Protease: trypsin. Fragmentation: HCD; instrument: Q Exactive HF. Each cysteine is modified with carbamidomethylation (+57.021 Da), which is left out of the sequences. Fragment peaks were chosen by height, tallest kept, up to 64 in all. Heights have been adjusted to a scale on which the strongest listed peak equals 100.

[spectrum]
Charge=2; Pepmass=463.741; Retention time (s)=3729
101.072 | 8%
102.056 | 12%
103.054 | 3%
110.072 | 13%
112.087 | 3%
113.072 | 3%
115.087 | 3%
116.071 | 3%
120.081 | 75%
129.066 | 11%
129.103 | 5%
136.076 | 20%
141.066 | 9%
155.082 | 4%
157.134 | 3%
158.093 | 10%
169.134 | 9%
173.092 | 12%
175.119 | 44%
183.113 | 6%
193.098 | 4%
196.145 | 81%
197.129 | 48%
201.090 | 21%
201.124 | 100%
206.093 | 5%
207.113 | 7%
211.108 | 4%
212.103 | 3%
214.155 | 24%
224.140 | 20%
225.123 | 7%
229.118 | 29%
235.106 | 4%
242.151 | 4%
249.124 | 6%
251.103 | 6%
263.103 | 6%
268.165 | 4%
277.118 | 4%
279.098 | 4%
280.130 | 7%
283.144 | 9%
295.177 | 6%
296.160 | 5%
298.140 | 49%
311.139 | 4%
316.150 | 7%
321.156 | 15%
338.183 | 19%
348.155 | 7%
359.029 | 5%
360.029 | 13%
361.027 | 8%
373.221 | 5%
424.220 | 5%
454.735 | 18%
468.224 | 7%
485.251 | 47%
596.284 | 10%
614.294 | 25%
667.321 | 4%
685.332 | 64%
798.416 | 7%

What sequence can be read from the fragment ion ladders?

Since the precursor at m/z 463.741 has charge 2+, its neutral mass is 925.467 Da.

From a start of water plus a proton (19.018), the y ions read from the C-terminal end:
y1 175.119: +156.101 = R
y2 338.183: +163.064 = Y
y3 485.251: +147.068 = F
y4 614.294: +129.043 = E
y5 685.332: +71.038 = A
y6 798.416: +113.084 = L/I
What is left from the last y ion to MH+: 128.06 = Q

The peptide in the match is QLAEFYR, at 925.466 Da by calculation. Caveat: nothing in these steps tells L from I.

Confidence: very strong, 99%
Interpreted peaks:
mz,ion
175.119,y1 +R
338.183,y2 +Y
485.251,y3 +F
614.294,y4 +E
685.332,y5 +A
798.416,y6 +L
242.151,b2 +QL
158.093,y1-NH3
321.156,y2-NH3
468.224,y3-NH3
596.284,y4-H2O
667.321,y5-H2O
224.140,b2-H2O
225.123,b2-NH3
295.177,b3-H2O
296.160,b3-NH3
424.220,b4-H2O
101.072,a1
214.155,a2
454.735,p-H2O^2+
249.124,int EF-CO
277.118,int EF
283.144,int FY-CO
311.139,int FY
348.155,int AEF
102.056,Imm-E
112.087,Imm-R-NH3
120.081,Imm-F
136.076,Imm-Y